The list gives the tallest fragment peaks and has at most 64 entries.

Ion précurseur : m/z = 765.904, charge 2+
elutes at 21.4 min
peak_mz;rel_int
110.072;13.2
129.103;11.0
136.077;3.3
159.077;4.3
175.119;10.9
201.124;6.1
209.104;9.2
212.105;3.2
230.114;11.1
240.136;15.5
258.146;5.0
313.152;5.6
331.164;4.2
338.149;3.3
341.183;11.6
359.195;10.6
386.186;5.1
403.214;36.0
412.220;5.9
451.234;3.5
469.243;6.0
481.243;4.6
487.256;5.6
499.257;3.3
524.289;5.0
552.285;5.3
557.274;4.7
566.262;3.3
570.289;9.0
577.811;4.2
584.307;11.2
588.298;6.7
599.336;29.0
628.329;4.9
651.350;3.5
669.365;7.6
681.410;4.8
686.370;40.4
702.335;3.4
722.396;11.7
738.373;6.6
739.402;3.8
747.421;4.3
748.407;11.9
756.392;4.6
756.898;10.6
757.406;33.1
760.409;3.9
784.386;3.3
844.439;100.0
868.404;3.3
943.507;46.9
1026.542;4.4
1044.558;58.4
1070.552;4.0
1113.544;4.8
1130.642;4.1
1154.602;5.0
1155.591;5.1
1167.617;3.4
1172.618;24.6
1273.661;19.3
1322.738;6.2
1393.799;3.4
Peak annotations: y8 (844.439), y10 (1044.558), y9 (943.507), y6 (686.370), y3 (403.214), y7 (757.406), y5 (599.336), y11 (1172.618), y12 (1273.661), b3-H2O (240.136), b4-H2O (341.183), int TQ (230.114), y1 (175.119), b4 (359.195), prec-H2O++ (756.898), b6-H2O (570.289), b7-H2O (669.365), b6 (588.298), int VT (201.124), b5-H2O (469.243), int TQT-H2O (313.152), b5 (487.256), y3-NH3 (386.186), y11-NH3 (1155.591), y11-H2O (1154.602), b3 (258.146), y12-H2O++ (628.329), b8-H2O (756.392), y10-H2O (1026.542), b2 (159.077), y11-H2O++ (577.811), int TQT (331.164), y7-H2O (739.402), int TQ-H2O (212.105)
Match: ASVTQTVSASPVPMR
Estimated probability: 99%
Other contenders: nothing close
PTMs: none; Chemical formula: C64H111N19O22S; Theoretical neutral mass: 1529.7872 Da; Bonds covered: 11 of 14; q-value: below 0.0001; From protein: Endonuclease MutS2 (mutS2, Q72B48); Position in protein: 681-695; Protein's organism: Nitratidesulfovibrio vulgaris; Residues the ladder does not order: A1-S2, P11-V12, P13-M14

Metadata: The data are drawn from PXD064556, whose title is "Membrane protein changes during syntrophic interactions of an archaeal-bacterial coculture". Species listed for the study: Nitratidesulfovibrio vulgaris str. Hildenborough and Methanococcus maripaludis S2. Recorded for this sample: material: whole cells; medium: CCMA medium, anaerobic, 37 °C; time: stationary phase. Proteins were cut into peptides with trypsin. Peptides were fragmented with HCD and the spectra were recorded on Orbitrap Exploris 480.